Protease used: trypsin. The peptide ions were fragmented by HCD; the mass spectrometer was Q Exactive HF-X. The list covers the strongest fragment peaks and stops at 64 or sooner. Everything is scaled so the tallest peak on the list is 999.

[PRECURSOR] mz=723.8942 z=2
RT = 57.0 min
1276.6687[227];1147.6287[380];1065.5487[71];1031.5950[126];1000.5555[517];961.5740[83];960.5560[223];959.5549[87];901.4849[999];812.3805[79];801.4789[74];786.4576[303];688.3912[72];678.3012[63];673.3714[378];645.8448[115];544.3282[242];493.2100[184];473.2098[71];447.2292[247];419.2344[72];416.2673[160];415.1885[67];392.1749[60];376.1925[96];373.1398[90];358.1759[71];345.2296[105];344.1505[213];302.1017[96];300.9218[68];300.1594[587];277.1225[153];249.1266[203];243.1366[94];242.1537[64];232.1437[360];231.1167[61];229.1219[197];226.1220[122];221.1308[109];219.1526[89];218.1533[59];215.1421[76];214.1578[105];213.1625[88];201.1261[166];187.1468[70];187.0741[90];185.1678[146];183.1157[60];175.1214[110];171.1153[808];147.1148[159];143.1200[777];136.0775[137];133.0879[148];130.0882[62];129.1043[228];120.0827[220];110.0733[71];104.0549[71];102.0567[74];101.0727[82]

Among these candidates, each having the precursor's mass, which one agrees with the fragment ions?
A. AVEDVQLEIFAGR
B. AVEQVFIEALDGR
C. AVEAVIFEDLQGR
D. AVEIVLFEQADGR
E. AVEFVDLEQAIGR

It is E, AVEFVDLEQAIGR. Matched fragment ions of the b and y series: 7 for A, 6 for B, 6 for C, 7 for D and 14 for E.

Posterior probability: 99%
Fragment matches:
901.48	y8
171.12	b2
143.12	a2
300.16	b3
1000.56	y9
1147.63	y10
673.37	y6
232.14	y2
786.46	y7
447.23	b4
544.33	y5
1276.67	y11
120.08	immonium F
249.13	EF-CO internal
416.27	y4
277.12	EF internal
175.12	y1
345.23	y3
376.19	VEF internal
243.14	LE internal
101.07	immonium Q
215.14	LE-CO internal
102.06	immonium E
419.23	a4
242.15	AIG internal
Looks chimeric with: LDDAAGTIDELLAK (2+, m/z 722.89): y1 147.11, y2 218.15, b2 229.12, b3 344.15, b4 415.19, y7 801.48, y9 959.55